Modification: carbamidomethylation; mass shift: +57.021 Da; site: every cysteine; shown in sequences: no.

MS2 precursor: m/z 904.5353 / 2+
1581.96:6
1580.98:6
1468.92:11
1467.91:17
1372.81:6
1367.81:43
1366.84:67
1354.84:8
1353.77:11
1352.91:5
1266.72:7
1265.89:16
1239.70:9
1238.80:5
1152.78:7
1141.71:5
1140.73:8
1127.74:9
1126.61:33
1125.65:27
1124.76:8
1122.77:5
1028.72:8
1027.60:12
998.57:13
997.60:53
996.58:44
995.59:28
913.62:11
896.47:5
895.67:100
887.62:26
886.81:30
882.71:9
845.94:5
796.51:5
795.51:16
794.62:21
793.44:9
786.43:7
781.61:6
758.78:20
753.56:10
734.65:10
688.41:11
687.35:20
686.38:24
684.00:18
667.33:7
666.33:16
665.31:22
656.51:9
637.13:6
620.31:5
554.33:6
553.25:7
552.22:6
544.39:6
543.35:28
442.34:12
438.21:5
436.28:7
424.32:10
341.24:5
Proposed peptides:
#1 KVITPELNGSILPGITR (0.99)
Modified residues: none | Calculated monoisotopic mass: 1807.0567 Da | Bonds covered: 8 of 16
Assigned peaks: 543.35 is y5 | 656.51 is y6 | 913.62 is y9 | 1027.60 is y10 | 1140.73 is y11 | 1366.84 is y13 | 684.00 is y13++ | 1467.91 is y14 | 734.65 is y14++ | 1580.98 is y15 | 341.24 is b3 | 442.34 is b4 | 781.61 is b7 | 1152.78 is b11 | 1265.89 is b12 | 1122.77 is y11-H2O | 424.32 is b4-H2O | 753.56 is a7 | 1124.76 is a11 | 544.39 is y5 isotope | 1028.72 is y10 isotope | 1141.71 is y11 isotope | 1266.72 is b12 isotope | 1367.81 is y13 isotope | 1468.92 is y14 isotope | 1581.96 is y15 isotope

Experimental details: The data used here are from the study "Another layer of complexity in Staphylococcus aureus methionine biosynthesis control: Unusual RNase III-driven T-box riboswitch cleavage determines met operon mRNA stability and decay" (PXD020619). In terms of species, the sample is from Staphylococcus aureus subsp. aureus str. Newman. Recorded for this sample: strain: Newman; material: cells; medium: chemically defined medium without methionine; treatment: methionine addition after methionine deprivation; dose: 10 mM methionine. Digestion was done with trypsin. Fragments were measured at unit resolution, so match them within 0.5 m/z.